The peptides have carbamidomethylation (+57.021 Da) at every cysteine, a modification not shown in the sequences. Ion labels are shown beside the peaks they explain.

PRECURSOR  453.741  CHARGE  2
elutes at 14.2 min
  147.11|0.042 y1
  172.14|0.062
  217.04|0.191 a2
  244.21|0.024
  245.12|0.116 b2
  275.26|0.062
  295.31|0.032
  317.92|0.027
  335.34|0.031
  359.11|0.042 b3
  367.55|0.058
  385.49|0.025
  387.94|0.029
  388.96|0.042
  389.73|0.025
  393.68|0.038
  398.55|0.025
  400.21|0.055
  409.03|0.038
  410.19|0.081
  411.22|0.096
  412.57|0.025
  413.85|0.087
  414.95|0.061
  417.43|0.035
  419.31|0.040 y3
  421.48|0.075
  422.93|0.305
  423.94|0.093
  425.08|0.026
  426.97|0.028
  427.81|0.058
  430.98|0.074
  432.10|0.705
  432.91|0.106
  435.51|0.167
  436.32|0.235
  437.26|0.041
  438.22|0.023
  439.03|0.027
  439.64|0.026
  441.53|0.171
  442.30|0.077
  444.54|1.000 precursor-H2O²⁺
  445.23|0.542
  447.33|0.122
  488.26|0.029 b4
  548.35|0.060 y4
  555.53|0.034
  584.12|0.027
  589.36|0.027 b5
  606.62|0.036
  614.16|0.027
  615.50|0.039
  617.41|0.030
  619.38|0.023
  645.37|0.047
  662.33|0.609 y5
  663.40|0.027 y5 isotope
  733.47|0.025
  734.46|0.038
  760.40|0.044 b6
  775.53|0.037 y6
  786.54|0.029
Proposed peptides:
#1 MINETK[+43.0058]K	80%
#2 anything else	20%

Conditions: organism=Bacillus subtilis subsp. subtilis str. 168. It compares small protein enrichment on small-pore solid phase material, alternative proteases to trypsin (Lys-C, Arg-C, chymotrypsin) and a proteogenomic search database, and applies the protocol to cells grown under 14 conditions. Recorded for this sample: strain: 168 trp+; material: cells; extract: Lys-C digest; method: LTQ Orbitrap Elite, CID. Digest: trypsin. The data were collected using CID fragmentation. Fragment tolerance: 0.5 m/z.